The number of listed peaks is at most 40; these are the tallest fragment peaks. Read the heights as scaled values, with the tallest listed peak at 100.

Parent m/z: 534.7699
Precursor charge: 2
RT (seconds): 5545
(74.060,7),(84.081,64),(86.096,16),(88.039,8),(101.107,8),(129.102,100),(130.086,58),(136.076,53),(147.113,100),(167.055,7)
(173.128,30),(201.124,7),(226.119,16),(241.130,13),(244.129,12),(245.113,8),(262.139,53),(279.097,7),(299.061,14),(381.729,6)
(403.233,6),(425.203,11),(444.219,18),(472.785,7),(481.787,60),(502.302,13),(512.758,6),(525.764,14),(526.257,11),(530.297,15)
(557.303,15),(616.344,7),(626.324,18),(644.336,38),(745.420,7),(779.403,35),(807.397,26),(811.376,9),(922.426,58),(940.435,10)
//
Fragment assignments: y1 = 147.113, y2 = 262.139, y3 = 425.203, y7 = 811.376, b4 = 444.219, b5 = 557.303, b6 = 644.336, b7 = 807.397, b8 = 922.426, y1-H2O = 129.102, y1-NH3 = 130.086, y2-H2O = 244.129, y2-NH3 = 245.113, b2-NH3 = 241.130, b6-H2O = 626.324, a1 = 74.060, a6 = 616.344, a7 = 779.403, precursor-H2O++ = 525.764, precursor-NH3++ = 526.257, LS-CO internal = 173.128, LS internal = 201.124, YD internal = 279.097, imm K-NH3 = 84.081, imm L/I = 86.096, imm D = 88.039, imm K = 101.107, imm Y = 136.076
Candidate: TRGELSYDK, very high
Mods: none; Calculated monoisotopic mass: 1067.5247 Da; Precursor mass error: +0.5 ppm; Bonds covered: 6 of 8; Neutral mass: 1067.525 Da; Residues the ladder does not order: T1-R2, G3-E4

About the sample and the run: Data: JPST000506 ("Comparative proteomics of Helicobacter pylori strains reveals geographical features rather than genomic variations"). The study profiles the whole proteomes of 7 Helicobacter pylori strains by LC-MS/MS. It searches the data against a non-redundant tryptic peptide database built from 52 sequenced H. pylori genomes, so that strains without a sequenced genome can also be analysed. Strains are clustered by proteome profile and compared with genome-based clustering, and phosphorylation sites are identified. Sample details: organism: Helicobacter pylori. For digestion, trypsin was used.